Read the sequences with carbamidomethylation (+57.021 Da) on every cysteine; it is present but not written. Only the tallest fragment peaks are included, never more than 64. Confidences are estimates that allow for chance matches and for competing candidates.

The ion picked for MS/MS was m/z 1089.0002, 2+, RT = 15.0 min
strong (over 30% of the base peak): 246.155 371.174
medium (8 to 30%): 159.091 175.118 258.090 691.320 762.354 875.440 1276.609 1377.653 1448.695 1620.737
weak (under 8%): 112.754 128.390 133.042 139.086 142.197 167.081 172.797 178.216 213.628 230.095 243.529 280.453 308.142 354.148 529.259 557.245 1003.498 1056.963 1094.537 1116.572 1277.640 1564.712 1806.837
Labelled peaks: y1 +R at 175.118, y2 +A at 246.155, y6 at 691.320, y7 +A at 762.354, y8 +L at 875.440, y9 +Q at 1003.498, y10 +L at 1116.572, y11 +C at 1276.609, y12 +T at 1377.653, y13 +A at 1448.695, y15 +GD at 1620.737, y16 +W at 1806.837, b2 +CP at 258.090, b3 +L at 371.174, b4 +W at 557.245, a1 at 133.042, a2 at 230.095, a4 at 529.259, imm(W) at 159.091
Match: CPLWGDATCLQLAMQADAR
Estimated confidence: confident
Modified residues: only the fixed ones
Formula: C91H145N27O29S3
Calculated monoisotopic mass: 2175.9864 Da
Intensity explained: 81%
Bond coverage: 13 of 18
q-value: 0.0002
Residues the ladder does not order: C1-P2, G5-D6, M14-D17

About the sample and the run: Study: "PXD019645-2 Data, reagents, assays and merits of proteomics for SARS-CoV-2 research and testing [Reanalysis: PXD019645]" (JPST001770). The protease used was trypsin. The data come from Orbitrap Fusion Lumos.